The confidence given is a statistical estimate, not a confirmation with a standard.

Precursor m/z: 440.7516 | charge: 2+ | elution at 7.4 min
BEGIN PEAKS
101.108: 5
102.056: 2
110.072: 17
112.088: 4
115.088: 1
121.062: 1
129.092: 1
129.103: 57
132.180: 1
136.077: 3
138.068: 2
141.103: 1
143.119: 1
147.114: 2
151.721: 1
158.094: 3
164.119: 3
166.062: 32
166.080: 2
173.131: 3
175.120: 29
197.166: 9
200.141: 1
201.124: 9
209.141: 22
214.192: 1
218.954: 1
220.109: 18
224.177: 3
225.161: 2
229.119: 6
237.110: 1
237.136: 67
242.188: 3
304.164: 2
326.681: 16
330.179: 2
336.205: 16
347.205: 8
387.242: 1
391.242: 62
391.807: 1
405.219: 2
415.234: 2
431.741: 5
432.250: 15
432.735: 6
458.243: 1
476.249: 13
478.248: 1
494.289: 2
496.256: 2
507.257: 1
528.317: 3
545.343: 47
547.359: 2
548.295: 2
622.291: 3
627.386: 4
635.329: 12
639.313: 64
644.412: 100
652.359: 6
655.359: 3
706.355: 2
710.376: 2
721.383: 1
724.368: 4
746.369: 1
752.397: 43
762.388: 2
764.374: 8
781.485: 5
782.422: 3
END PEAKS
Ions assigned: y1+ (175.12), y3+ (347.21), y4+ (476.25), y5+ (639.31), y6+ (752.40), b2+ (242.19), y1-NH3+ (158.09), y3-NH3+ (330.18), y4-H2O+ (458.24), y5-NH3+ (622.29), b2-H2O+ (224.18), b2-NH3+ (225.16), b3-H2O+ (387.24), a1+ (101.11), a2+ (214.19), precursor-H2O++ (431.74), E immonium (102.06), R-NH3 immonium (112.09), Y immonium (136.08)
Call: KLYETAR
Match probability: 99%
Molecular formula: C39H65N11O12
Calculated mass: 879.4814 Da
Precursor mass error: +8.2 ppm
Explained intensity: 25%
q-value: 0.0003
Cleavage: one end was not made by the enzyme
Order not fixed by the main ion series: T5-A6

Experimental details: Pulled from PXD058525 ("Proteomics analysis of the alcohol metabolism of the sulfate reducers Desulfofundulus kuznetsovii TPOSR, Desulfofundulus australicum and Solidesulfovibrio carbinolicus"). Conditions of this sample: material: cells; genotype: wild type; treatment: electron donor: ethanol; dose: 20 mM; medium: sulfate basal medium with cobalt and vitamin B12; time: mid-exponential phase. Cleavage enzyme: trypsin. Acquisition: HCD on Orbitrap Exploris 480.